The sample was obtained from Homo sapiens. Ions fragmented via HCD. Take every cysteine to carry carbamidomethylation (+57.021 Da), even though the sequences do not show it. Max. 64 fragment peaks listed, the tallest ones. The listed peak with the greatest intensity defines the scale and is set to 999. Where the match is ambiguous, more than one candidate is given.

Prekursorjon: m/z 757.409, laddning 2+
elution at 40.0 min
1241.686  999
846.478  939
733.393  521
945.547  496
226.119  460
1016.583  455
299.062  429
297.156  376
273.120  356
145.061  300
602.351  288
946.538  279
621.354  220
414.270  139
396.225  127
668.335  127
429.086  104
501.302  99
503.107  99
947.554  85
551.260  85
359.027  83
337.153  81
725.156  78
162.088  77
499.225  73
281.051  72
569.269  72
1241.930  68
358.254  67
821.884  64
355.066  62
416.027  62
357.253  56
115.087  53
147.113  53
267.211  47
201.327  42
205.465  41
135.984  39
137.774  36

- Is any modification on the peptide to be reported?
  No, there is none to report.

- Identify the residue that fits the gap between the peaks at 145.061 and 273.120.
  Difference 128.059, in line with glutamine (Q) (residue mass 128.059).

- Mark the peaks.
  147.113: y1+
357.253: y3+
414.270: y4+
501.302: y5+
602.351: y6+
733.393: y7+
846.478: y8+
945.547: y9+
1016.583: y10+
1241.686: y12+
621.354: y12++
145.061: b2+
273.120: b3+
569.269: b6+
668.335: b7+
551.260: b6-H2O+
226.119: int QP
297.156: int PQA
396.225: int PQAV

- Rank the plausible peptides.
  - SGQPQAVIMTSGPLK, probability 99%

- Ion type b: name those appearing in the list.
  b2, b3, b6 and b7.

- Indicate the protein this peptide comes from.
  MLX-interacting protein (MLXIP, Q9HAP2), residues 581 to 595.

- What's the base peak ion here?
  Assignment for m/z 1241.686: y12+, i.e. the last 12 residues (PQAVIMTSGPLK), charge 1+.